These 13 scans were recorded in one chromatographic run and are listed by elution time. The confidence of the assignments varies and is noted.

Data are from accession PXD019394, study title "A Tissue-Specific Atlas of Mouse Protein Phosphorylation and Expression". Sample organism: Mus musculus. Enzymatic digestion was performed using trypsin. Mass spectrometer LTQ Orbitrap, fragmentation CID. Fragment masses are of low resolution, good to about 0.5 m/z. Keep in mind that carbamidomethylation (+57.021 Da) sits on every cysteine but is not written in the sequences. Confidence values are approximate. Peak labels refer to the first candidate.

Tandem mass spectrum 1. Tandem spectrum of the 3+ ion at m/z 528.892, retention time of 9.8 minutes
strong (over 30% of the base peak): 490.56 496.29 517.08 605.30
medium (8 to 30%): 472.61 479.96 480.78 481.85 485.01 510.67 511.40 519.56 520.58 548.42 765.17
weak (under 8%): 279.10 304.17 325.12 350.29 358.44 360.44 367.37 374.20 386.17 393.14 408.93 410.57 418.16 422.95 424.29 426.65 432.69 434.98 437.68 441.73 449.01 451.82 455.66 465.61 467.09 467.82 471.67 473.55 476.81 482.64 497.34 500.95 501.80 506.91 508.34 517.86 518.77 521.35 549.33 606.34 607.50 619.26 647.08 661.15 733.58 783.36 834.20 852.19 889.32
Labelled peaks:
b9-H3PO4++: 441.73
b9-H2O++: 481.85
b9++: 490.56
precursor-H3PO4+++: 496.29
b10-NH3++ or b10-H2O++: 510.67
b10++: 519.56
y6: 548.42
y7: 605.30
y7 M+1: 606.34
b7: 765.17
b8: 852.19
Potential peptides:
* AS(ph)SHSSQSQGGGSVTK	unlikely
* ASS(ph)HSSQSQGGGSVTK	unlikely
* ASSHS(ph)SQSQGGGSVTK	unlikely
* ASSHSS(ph)QSQGGGSVTK	unlikely
Protein's organism: Mus musculus

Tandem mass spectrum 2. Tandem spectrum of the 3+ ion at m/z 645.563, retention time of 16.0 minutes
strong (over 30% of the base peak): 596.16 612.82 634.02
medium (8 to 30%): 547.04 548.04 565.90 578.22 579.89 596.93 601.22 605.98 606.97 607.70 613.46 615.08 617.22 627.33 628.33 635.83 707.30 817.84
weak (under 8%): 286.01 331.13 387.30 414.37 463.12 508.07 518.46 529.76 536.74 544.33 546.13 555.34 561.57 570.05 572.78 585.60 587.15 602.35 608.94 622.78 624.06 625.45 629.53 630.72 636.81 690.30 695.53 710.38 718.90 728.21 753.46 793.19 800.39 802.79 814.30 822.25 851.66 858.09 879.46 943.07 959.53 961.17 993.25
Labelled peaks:
b11-H3PO4++: 565.90
y4: 578.22
b6-H3PO4: 587.15
b11-H2O++: 605.98
precursor-H3PO4+++: 612.82
b11++: 615.08
y5: 707.30
y12++: 718.90
y13-H3PO4++: 753.46
b7: 814.30
y14-H3PO4++: 817.84
y6: 822.25
y7: 879.46
y8: 993.25
Potential peptides:
* SDES(ph)GEEKNGDEDCQR	probable
* S(ph)DESGEEKNGDEDCQR	unlikely
Bonds covered: 7 of 15
Protein's organism: Mus musculus

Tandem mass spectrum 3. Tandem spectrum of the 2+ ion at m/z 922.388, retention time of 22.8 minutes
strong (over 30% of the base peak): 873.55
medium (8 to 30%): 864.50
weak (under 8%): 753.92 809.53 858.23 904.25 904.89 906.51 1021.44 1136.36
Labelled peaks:
y14-H3PO4++: 753.92
precursor-H3PO4++: 873.55
Potential peptides:
* (pyro)-QKS(ph)VSDDDSEETQKGK	possible
* (pyro)-QKSVS(ph)DDDSEETQKGK	unlikely
Protein's organism: Mus musculus

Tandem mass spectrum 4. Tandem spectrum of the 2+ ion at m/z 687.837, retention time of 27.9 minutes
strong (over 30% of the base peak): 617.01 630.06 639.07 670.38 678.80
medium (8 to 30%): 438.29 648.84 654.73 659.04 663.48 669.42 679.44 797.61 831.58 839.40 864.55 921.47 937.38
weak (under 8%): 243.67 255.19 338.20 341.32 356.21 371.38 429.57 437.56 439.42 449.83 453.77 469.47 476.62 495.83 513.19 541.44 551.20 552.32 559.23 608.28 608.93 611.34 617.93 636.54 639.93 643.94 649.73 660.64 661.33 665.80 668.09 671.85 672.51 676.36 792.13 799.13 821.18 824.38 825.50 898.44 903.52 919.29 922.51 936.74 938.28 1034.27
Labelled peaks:
y3: 341.32
b4-H3PO4: 356.21
y4: 438.29
y4 M+1: 439.42
b6: 608.28
precursor-H3PO4++: 639.07
y6-NH3: 663.48
precursor-H2O++: 678.80
b9-H3PO4: 839.40
y9-H2O: 903.52
b9-H2O: 919.29
y9: 921.47
y9 M+1: 922.51
b9: 937.38
b9 M+1: 938.28
Potential peptides:
* KGTS(ph)PGSELPPPK	probable
Bonds covered: 4 of 12
Protein's organism: Mus musculus

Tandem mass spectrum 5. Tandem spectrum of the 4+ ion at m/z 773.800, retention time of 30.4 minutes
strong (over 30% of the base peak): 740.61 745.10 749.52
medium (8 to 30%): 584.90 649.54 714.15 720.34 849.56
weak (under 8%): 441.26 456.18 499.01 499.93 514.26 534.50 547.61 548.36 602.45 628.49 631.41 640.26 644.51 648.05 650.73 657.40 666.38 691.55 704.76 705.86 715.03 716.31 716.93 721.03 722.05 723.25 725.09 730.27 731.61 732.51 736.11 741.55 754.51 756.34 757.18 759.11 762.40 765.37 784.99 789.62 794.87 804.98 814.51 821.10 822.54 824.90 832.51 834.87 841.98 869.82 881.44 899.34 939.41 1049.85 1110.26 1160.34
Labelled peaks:
y4: 456.18
y11++: 584.90
y12++: 649.54
y13++: 714.15
y14-H2O++: 740.61
b14-H3PO4++: 784.99
y16++: 841.98
b15-H3PO4++: 849.56
y8: 881.44
Potential peptides:
* EMQDKAES(ph)ES(ph)DGQAEETADPQSLHSGR	probable
Bonds covered: 6 of 26
Protein's organism: Mus musculus

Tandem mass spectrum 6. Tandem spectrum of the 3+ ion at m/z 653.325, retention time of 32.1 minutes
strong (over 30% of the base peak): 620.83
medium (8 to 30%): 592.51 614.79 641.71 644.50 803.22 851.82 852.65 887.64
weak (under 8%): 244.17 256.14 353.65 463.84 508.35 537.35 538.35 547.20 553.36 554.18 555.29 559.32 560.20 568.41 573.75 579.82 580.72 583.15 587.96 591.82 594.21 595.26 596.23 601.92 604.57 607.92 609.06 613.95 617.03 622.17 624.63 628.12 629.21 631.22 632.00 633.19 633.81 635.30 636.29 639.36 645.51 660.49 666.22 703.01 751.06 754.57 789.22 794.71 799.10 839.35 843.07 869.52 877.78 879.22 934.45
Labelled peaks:
y9++: 463.84
b6: 554.18
y16+++: 568.41
b12++: 609.06
precursor-H3PO4+++: 620.83
y15-H3PO4++: 754.57
y16-H3PO4++ or y15++: 803.22
y16++: 851.82
y17++: 887.64
b10-H3PO4: 934.45
Potential peptides:
* SPAPSNPTLS(ph)PSTPAKTPK	likely
* SPAPSNPTLSPSTPAKT(ph)PK	unlikely
Protein's organism: Mus musculus

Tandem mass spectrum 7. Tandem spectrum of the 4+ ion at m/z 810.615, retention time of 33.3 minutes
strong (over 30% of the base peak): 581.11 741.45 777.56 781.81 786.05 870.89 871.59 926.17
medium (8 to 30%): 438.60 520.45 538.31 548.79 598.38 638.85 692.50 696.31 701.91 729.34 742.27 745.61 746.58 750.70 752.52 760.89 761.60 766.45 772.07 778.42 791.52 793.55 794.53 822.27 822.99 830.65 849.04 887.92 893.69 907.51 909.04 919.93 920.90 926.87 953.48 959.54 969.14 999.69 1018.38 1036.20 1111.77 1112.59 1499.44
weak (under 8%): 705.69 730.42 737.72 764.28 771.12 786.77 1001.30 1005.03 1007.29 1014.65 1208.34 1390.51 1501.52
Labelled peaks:
y9++: 520.45
y15+++: 548.79
y16+++: 581.11
y5: 598.38
y21+++ or b15-H2O++: 741.45
b15++: 750.70
b8: 764.28
precursor-H3PO4++++: 786.05
y15++ or y16-H3PO4++: 822.27
y16++: 870.89
y29+++: 1007.29
b10: 1018.38
y21++: 1111.77
b25-H3PO4++: 1208.34
y12: 1390.51
b15: 1499.44
Potential peptides:
* YGGSVGSRSS(ph)PPATDPGPVPSS(ph)PSQEPPTKR	unlikely
* YGGS(ph)VGSRSSPPATDPGPVPSS(ph)PSQEPPTKR	unlikely
* YGGSVGSRSS(ph)PPATDPGPVPS(ph)SPSQEPPTKR	unlikely
* YGGSVGS(ph)RSSPPATDPGPVPSS(ph)PSQEPPTKR	unlikely

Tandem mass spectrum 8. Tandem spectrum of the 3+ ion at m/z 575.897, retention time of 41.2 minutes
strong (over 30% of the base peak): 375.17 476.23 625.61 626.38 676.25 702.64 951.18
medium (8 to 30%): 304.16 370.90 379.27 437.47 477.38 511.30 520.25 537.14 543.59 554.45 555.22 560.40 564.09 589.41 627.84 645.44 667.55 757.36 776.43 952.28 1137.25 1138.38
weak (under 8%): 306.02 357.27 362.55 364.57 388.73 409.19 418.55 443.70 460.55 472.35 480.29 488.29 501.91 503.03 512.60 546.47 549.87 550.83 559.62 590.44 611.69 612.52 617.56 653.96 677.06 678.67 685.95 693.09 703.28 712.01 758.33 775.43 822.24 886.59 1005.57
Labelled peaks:
y2: 304.16
y3-H2O: 357.27
b7-H3PO4++: 362.55
y3: 375.17
y4: 476.23
y4 M+1: 477.38
b5-H3PO4: 480.29
b9-H3PO4++: 520.25
precursor-H3PO4+++: 543.59
b9-H2O++: 560.40
y5: 589.41
y5 M+1: 590.44
b10++: 625.61
b11++: 676.25
b6: 693.09
y6-H2O or y12-H2O++: 757.36
y6: 775.43
b13++: 776.43
b7: 822.24
b8: 951.18
b8 M+1: 952.28
b9: 1137.25
b9 M+1: 1138.38
Potential peptides:
* HGSS(ph)EDEEWLTAER	likely
* HGS(ph)SEDEEWLTAER	unlikely
Protein's organism: Mus musculus

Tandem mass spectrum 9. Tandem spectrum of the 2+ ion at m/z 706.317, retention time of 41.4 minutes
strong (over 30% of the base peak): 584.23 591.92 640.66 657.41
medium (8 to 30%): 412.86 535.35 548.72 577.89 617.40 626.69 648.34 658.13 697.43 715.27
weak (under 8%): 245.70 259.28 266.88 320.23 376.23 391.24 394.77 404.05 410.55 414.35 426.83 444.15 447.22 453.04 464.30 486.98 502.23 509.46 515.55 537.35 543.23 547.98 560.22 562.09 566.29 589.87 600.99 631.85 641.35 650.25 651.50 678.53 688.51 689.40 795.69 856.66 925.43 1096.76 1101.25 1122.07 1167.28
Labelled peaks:
b2: 320.23
b4-H3PO4: 502.23
b9-H3PO4++: 535.35
b8++: 548.72
b9++: 584.23
b10-H3PO4++: 591.92
b5-H3PO4: 617.40
b10++: 640.66
precursor-H3PO4++: 657.41
b5: 715.27
y8: 925.43
Potential peptides:
* YRS(ph)IDEHDAII	probable
Bonds covered: 6 of 10
Protein's organism: Mus musculus

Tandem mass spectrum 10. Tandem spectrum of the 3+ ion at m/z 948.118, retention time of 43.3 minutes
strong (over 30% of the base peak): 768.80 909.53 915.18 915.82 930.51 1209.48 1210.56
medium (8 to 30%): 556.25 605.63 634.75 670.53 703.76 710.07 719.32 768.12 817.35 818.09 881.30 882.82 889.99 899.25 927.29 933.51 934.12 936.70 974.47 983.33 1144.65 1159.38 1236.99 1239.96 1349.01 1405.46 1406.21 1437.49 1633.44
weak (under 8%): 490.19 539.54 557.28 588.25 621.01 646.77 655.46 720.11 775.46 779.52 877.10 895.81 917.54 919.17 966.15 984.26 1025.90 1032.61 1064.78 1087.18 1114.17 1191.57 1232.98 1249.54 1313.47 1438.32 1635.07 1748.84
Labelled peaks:
y5: 556.25
y12++: 605.63
b11-H3PO4++: 634.75
b12-H3PO4++: 670.53
y14++: 703.76
b12++: 719.32
b14-H3PO4++: 768.80
b14++: 817.35
b16-H3PO4++: 881.30
b25+++: 899.25
precursor-H3PO4+++: 915.18
b16++: 930.51
b7: 966.15
y10: 983.33
y10 M+1: 984.26
y12-H2O: 1191.57
y12: 1209.48
y12 M+1: 1210.56
b23-H2O++: 1239.96
b25++: 1349.01
y14: 1405.46
b12: 1437.49
b12 M+1: 1438.32
b14: 1633.44
Potential peptides:
* RKTVS(ph)FS(ph)AAEEAPVPEPSTAAPLQAK	possible
* RKT(ph)VSFS(ph)AAEEAPVPEPSTAAPLQAK	unlikely
* RKT(ph)VS(ph)FSAAEEAPVPEPSTAAPLQAK	unlikely

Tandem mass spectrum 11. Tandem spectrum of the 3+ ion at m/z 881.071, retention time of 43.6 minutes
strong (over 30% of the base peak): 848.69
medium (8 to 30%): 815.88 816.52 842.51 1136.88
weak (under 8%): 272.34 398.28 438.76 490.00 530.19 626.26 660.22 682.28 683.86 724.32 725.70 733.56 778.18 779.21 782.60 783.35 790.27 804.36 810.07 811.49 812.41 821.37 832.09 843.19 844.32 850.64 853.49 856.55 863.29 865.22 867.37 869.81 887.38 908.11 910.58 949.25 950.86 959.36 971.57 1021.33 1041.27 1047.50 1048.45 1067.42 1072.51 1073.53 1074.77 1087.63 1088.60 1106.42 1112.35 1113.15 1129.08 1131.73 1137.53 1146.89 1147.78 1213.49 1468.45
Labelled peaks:
b4-H3PO4: 398.28
y9-H3PO4++: 490.00
b6: 724.32
precursor-H3PO4+++: 848.69
y16-H3PO4++: 853.49
y17-H3PO4++: 910.58
y19++: 1073.53
b21-H3PO4++: 1136.88
Potential peptides:
* RGS(ph)DIDNPTLTVTDISPPSRS(ph)PR	possible
* RGS(ph)DIDNPTLTVTDISPPS(ph)RSPR	unlikely
* RGS(ph)DIDNPTLTVTDIS(ph)PPSRSPR	unlikely
Protein's organism: Mus musculus

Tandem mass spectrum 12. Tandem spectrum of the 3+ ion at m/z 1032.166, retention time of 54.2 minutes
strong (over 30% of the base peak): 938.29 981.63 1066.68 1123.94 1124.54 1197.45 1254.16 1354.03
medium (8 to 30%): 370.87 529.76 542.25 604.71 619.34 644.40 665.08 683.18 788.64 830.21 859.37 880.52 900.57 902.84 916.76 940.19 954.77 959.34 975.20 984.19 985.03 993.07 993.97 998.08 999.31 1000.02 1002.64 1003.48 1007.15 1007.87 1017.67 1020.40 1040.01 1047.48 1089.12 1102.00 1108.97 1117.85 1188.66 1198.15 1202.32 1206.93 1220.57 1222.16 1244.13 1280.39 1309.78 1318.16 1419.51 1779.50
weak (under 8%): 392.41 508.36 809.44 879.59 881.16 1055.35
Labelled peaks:
y12++: 665.08
b6-H2O: 683.18
y15++: 830.21
y24+++: 879.59
y16++: 880.52
y17++: 938.29
y18++: 981.63
b9: 1020.40
b20++: 1055.35
y20++: 1066.68
y21++: 1123.94
y22-H2O++: 1188.66
y22++: 1197.45
b11: 1220.57
y23++: 1254.16
y24++: 1318.16
y25++: 1354.03
y26++ or b13-NH3: 1419.51
Potential peptides:
* EQMAQLFDGLSDTQSDGLTAEDVQALRR	confident
Bonds covered: 13 of 27
Protein's organism: Mus musculus

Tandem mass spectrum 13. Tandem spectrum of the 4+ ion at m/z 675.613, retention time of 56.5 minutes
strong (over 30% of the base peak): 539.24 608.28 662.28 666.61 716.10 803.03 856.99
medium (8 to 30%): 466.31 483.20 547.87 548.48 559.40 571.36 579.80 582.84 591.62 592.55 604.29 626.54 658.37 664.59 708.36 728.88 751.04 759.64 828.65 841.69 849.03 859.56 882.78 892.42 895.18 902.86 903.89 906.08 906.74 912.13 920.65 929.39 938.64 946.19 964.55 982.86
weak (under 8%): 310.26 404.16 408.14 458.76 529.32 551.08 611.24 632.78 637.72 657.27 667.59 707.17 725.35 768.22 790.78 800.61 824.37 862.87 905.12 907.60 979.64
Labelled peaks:
y8++: 458.76
b5: 466.31
y13++: 666.61
y14++: 716.10
b8: 725.35
b16++: 728.88
y15++: 759.64
y16++: 803.03
b9: 824.37
b19++: 856.99
y17++: 859.56
b20++: 892.42
y18++: 902.86
y19++: 938.64
b11-H2O: 964.55
Potential peptides:
* TPPGIASTVASLSSVSSAVATPASYHLK	probable
Bonds covered: 12 of 27
Protein's organism: Mus musculus